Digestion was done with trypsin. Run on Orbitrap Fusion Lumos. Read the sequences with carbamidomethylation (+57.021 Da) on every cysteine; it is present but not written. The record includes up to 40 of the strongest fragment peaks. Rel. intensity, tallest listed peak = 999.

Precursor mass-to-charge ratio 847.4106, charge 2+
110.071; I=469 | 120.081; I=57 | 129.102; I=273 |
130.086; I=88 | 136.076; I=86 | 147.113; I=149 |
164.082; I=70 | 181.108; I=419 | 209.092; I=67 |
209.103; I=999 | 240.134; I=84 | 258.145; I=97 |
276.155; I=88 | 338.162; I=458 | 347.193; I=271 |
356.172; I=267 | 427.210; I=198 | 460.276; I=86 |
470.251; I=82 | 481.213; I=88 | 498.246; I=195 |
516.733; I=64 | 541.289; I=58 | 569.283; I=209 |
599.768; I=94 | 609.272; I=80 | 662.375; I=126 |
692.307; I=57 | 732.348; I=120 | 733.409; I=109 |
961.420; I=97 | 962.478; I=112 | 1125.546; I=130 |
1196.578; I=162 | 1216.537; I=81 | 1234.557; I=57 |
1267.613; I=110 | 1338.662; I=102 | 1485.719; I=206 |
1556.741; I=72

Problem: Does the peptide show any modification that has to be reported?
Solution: None to report.

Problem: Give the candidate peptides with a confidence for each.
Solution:
1. HAFAAAYNDATTIAEK (firm)

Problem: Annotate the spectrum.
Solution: 147.113 y1 +K, 276.155 y2 +E, 347.193 y3 +A, 460.276 y4 +I, 662.375 y6 +TT, 733.409 y7 +A, 962.478 y9 +ND, 1125.546 y10 +Y, 1196.578 y11 +A, 1267.613 y12 +A, 1338.662 y13 +A, 1485.719 y14 +F, 1556.741 y15 +A, 209.103 b2 +HA, 356.172 b3 +F, 427.210 b4 +A, 498.246 b5 +A, 569.283 b6 +A, 732.348 b7 +Y, 961.420 b9 +ND, 481.213 b9^2, 516.733 b10^2 +A, 1234.557 b12 +TT, 129.102 y1-18, 130.086 y1-17, 258.145 y2-18, 338.162 b3-18, 1216.537 b12-18, 609.272 b12-17^2, 181.108 a2, 470.251 a5, 541.289 a6, 110.071 Imm-H, 120.081 Imm-F, 136.076 Imm-Y

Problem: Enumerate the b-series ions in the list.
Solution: b2, b3, b4, b5, b6, b7, b9, b10 and b12.